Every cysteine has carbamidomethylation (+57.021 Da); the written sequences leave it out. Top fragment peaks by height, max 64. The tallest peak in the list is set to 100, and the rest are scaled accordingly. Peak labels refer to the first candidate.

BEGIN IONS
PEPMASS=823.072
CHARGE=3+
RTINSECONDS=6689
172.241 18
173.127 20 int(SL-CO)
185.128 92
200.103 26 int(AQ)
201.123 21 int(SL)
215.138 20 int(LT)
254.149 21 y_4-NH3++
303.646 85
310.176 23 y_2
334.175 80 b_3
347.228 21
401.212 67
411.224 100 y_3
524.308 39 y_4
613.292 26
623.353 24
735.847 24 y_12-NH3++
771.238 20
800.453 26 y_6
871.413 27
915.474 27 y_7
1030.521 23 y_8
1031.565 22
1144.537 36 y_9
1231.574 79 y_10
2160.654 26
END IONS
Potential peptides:
1. LGYVSLEFAQQSNDDYLLTYK - 0.90
Modified residues: none
Formula: C113H167N25O37
Matched intensity: 57%
Bonds covered: 9 of 20
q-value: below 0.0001
Protein: MFS transporter (IGS65_006205, A0AAX1K0G0)
Protein's organism: Streptococcus mutans
Order not fixed by the main ion series: L1-Y3, V4-Q11, Y16-L17, Y20-K21

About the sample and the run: Taxonomy: Streptococcus mutans serotype C. Conditions of this sample: material: cytoplasmic membrane; medium: Terleckyj defined medium; genotype: srtA deletion. The sample was digested using trypsin. Mass spectrometer used: Q Exactive HF.